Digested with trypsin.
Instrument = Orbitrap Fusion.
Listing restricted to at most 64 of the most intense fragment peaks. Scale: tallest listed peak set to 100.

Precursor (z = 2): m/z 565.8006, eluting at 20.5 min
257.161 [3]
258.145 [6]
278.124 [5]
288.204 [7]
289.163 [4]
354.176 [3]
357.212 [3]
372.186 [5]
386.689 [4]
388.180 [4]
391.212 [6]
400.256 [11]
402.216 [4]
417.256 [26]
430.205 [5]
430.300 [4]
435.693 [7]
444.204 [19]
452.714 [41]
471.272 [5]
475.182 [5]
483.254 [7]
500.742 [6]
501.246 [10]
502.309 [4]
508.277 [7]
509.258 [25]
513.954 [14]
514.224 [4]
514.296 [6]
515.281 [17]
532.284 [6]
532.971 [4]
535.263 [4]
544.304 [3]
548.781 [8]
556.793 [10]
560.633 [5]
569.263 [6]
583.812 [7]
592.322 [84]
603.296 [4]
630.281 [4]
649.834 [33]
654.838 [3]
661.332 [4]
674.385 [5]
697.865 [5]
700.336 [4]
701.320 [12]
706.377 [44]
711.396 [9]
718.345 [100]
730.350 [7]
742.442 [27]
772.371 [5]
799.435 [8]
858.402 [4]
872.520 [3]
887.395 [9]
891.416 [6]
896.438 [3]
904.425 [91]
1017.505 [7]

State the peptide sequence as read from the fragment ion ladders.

Precursor m/z = 565.8006, charge = 2+, neutral mass = 1129.587 Da.

Take water plus a proton (19.018) as the start and read the y series from the C-terminus:
y2 289.163: +270.145 = a gap that could be N + R
y3 417.256: +128.093 = K
y4 532.284: +115.028 = D
y5 661.332: +129.048 = E
y6 718.345: +57.013 = G
y7 904.425: +186.080 = W
y8 1017.505: +113.080 = L/I
Mass difference, last y ion to MH+: 113.09 = L/I

The steps fix LLWGEDK[gap 270.145], where a mass stands for residues that they leave open. L is written for L/I.

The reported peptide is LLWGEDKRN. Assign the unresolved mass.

270.145 = RN (calculated 270.144)
Its calculated mass is 1129.588 Da, and the precursor gives 1129.587.

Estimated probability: 0.99
What each peak is: 289.163 -> y_2, 417.256 -> y_3, 444.204 -> y_7-NH3²⁺, 452.714 -> y_7²⁺, 500.742 -> y_8-NH3²⁺, 509.258 -> y_8²⁺, 532.284 -> y_4, 556.793 -> precursor-H2O²⁺, 661.332 -> y_5, 700.336 -> y_6-H2O, 701.320 -> y_6-NH3, 718.345 -> y_6, 887.395 -> y_7-NH3, 904.425 -> y_7, 1017.505 -> y_8